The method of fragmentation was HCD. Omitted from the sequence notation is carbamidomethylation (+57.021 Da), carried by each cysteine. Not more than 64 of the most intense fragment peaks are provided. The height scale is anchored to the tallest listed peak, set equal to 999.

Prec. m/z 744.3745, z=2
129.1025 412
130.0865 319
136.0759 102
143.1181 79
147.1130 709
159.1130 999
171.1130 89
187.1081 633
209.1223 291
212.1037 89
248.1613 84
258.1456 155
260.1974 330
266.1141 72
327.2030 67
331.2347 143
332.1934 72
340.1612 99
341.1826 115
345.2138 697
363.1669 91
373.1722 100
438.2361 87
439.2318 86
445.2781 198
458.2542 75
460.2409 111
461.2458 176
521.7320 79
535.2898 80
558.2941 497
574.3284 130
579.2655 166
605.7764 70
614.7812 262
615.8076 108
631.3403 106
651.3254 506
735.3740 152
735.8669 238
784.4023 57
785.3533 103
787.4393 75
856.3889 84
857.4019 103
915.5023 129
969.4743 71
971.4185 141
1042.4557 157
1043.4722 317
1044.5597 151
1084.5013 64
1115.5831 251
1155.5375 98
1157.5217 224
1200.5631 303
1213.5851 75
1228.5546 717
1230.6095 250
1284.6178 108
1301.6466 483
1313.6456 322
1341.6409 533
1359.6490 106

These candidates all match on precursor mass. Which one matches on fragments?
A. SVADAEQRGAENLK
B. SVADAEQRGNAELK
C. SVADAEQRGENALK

Chosen: C (SVADAEQRGENALK).

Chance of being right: 0.90
Matched peaks: y1 at 147.1130, y2 at 260.1974, y3 at 331.2347, y4 at 445.2781, y6 at 631.3403, y7 at 787.4393, y8 at 915.5023, y8^2 at 458.2542, y10 at 1115.5831, y10^2 at 558.2941, y11 at 1230.6095, y11^2 at 615.8076, y12 at 1301.6466, y12^2 at 651.3254, b2 at 187.1081, b3 at 258.1456, b4 at 373.1722, b10 at 1043.4722, b11 at 1157.5217, b11^2 at 579.2655, b12 at 1228.5546, b12^2 at 614.7812, b13 at 1341.6409, y1-H2O at 129.1025, y1-NH3 at 130.0865, y11-NH3 at 1213.5851, y12-NH3 at 1284.6178, b12-H2O^2 at 605.7764, a2 at 159.1130, a12 at 1200.5631, a13 at 1313.6456, prec-H2O^2 at 735.3740, prec-NH3^2 at 735.8669, VA-CO internal at 143.1181, VA internal at 171.1130